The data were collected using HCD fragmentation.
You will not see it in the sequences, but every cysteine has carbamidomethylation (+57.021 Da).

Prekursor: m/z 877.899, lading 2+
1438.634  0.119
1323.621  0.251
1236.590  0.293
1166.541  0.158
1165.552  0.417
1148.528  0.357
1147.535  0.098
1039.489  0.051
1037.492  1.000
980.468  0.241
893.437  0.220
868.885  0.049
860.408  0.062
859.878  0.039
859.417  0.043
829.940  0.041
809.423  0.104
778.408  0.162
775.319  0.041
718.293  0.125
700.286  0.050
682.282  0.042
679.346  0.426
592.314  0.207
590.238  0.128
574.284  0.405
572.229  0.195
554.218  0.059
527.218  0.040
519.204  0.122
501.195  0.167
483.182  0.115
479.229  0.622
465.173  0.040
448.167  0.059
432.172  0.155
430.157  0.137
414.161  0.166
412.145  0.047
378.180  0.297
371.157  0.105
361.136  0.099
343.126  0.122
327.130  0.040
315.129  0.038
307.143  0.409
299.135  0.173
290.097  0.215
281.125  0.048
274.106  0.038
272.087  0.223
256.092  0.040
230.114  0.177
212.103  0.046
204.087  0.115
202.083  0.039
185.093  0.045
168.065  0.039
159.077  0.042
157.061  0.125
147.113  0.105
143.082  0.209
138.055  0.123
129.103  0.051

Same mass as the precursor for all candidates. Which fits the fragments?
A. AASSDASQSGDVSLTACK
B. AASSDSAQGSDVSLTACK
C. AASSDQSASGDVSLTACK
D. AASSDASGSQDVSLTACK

The peptide is AASSDSAQGSDVSLTACK (B). Matched ions (b and y): 17 for A, 21 for B, 15 for C and 15 for D.

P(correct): 0.99
Interpreted peaks: 147.113 -> y1 | 307.143 -> y2 | 378.180 -> y3 | 479.229 -> y4 | 592.314 -> y5 | 679.346 -> y6 | 778.408 -> y7 | 893.437 -> y8 | 980.468 -> y9 | 1037.492 -> y10 | 1165.552 -> y11 | 1236.590 -> y12 | 1323.621 -> y13 | 1438.634 -> y14 | 143.082 -> b2 | 230.114 -> b3 | 432.172 -> b5 | 519.204 -> b6 | 590.238 -> b7 | 718.293 -> b8 | 775.319 -> b9 | 129.103 -> y1-H2O | 1147.535 -> y11-H2O | 1148.528 -> y11-NH3 | 212.103 -> b3-H2O | 299.135 -> b4-H2O | 414.161 -> b5-H2O | 501.195 -> b6-H2O | 572.229 -> b7-H2O | 700.286 -> b8-H2O | 868.885 -> precursor-H2O 2+ | 159.077 -> AS internal | 256.092 -> DSA-H2O internal | 272.087 -> SSD-H2O internal | 274.106 -> DSA internal | 290.097 -> SSD internal | 361.136 -> ASSD internal